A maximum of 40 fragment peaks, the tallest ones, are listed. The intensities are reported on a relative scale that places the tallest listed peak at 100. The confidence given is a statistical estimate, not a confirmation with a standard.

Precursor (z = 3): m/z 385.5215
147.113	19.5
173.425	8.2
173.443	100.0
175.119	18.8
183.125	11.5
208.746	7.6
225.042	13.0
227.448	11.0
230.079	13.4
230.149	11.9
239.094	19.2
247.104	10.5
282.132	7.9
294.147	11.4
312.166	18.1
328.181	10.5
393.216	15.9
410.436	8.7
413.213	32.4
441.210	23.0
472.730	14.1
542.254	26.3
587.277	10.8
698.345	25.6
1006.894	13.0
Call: (+26)-REEEKYM(ox)K (fairly high)
PTMs: an acetaldehyde adduct on the N-terminus and oxidation on M7 | Precursor mass error: -0.9 ppm | Explained intensity: 37% | Protein: Cell shape-determining protein MreB (mreB1, Q18CM0) | Organism: Clostridioides difficile | Stretches of unproven order: E4-K5
Assigned peaks:
mz,ion
413.213,a3+
698.345,b5+
441.210,b3+
147.113,y1+
312.166,b2+
393.216,y3-CH4SO+
230.149,y2-CH4SO+
183.125,b1+
294.147,y2+

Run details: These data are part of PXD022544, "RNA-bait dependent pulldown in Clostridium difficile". Organism(s): Clostridioides difficile 630. Sample conditions: strain: 630; material: cell lysate; extract: RNA-bait pull-down eluate (streptavidin beads). Protein digestion was performed with trypsin. Measured on Orbitrap Fusion (HCD).